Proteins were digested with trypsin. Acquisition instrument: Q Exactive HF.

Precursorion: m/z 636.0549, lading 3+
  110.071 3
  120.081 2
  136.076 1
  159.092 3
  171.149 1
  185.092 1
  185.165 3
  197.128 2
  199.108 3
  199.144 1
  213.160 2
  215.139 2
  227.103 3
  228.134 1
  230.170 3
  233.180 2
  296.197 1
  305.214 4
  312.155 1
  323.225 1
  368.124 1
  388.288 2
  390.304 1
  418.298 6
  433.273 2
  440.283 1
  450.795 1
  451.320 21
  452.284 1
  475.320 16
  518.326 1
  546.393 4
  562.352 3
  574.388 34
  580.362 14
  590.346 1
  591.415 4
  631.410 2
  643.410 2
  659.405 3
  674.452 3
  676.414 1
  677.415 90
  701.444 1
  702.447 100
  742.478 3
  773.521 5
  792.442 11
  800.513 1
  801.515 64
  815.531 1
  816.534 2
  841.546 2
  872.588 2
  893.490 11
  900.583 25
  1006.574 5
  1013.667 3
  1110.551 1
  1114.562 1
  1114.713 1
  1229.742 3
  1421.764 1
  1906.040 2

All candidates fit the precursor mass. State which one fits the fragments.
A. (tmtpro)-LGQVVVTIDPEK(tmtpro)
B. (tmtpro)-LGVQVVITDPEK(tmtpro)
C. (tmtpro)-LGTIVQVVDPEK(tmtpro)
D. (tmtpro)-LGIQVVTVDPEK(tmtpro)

B
The b and y ions that match come to 12 for A, 15 for B, 8 for C and 9 for D.

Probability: 99%
Annotated peaks:
  171.149 int VV-CO
  185.165 int VI-CO
  197.128 int IT-H2O
  199.108 int PE-CO
  199.144 int VV
  213.160 int VI
  215.139 int IT
  227.103 int PE
  228.134 int VQ
  305.214 whole tag
  390.304 a1+
  418.298 b1+
  451.320 y1+
  475.320 b2+
  546.393 a3+
  562.352 y2-H2O+
  574.388 b3+
  580.362 y2+
  659.405 y3-H2O+
  674.452 a4+
  677.415 y3+
  702.447 b4+
  773.521 a5+
  792.442 y4+
  801.515 b5+
  872.588 a6+
  893.490 y5+
  900.583 b6+
  1006.574 y6+
  1013.667 b7+
  1114.713 b8+
  1229.742 b9+